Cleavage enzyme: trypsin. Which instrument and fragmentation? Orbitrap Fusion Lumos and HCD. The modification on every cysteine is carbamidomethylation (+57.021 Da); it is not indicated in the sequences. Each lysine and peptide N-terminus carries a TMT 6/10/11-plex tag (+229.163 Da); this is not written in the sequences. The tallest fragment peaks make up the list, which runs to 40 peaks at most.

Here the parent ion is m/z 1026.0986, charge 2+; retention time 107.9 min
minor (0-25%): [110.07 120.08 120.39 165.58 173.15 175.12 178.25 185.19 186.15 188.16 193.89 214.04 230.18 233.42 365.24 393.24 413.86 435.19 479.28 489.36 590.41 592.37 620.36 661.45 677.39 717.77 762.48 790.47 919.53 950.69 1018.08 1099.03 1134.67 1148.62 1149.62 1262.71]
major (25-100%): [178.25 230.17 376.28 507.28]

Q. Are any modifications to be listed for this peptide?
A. No.

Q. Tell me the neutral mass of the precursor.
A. 2050.183 Da, found by subtracting 1.00728 from the m/z and multiplying the difference by 2.

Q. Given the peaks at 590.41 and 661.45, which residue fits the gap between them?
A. They sit 71.04 apart, and that matches alanine (A) (residue mass 71.04).

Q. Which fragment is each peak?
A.
230.17 intact tag
365.24 a1
376.28 y1
393.24 b1
479.28 a2
489.36 y2
507.28 b2
590.41 y3
592.37 a3
620.36 b3
661.45 y4
677.39 b4
762.48 a5
790.47 b5
1148.62 b8
1149.62 b8 M+1

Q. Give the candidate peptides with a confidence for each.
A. YNLGLQTELEATLK (99%)